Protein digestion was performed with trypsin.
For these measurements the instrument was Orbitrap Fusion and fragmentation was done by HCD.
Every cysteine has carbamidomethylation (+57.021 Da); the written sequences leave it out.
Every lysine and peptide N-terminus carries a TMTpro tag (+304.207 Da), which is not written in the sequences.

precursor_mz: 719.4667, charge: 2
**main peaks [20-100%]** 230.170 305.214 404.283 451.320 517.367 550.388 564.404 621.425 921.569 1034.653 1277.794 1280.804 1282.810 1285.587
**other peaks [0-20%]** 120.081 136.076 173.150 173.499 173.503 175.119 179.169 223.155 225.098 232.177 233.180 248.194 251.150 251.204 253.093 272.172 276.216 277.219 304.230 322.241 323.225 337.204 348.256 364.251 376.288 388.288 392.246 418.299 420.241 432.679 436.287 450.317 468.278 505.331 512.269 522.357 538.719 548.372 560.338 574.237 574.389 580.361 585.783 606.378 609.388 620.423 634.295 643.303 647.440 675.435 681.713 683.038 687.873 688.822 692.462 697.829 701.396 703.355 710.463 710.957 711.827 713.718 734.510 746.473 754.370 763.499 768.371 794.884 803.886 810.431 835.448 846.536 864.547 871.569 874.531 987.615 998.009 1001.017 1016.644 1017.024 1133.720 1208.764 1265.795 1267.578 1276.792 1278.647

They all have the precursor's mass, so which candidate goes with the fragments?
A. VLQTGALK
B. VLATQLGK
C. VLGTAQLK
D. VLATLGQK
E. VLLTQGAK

VLGTAQLK (C). Series b and y, matched ions: 10 for A, 7 for B, 14 for C, 6 for D and 7 for E.

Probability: 0.99
Matched peaks: 305.214 is cleaved tag, 376.288 is a1, 404.283 is b1, 451.320 is y1, 517.367 is b2, 564.404 is y2, 574.389 is b3, 647.440 is a4, 675.435 is b4, 692.462 is y3, 710.463 is precursor-H2O++, 710.957 is precursor-NH3++, 746.473 is b5, 763.499 is y4, 846.536 is y5-H2O, 864.547 is y5, 874.531 is b6, 921.569 is y6, 987.615 is b7, 1016.644 is y7-H2O, 1034.653 is y7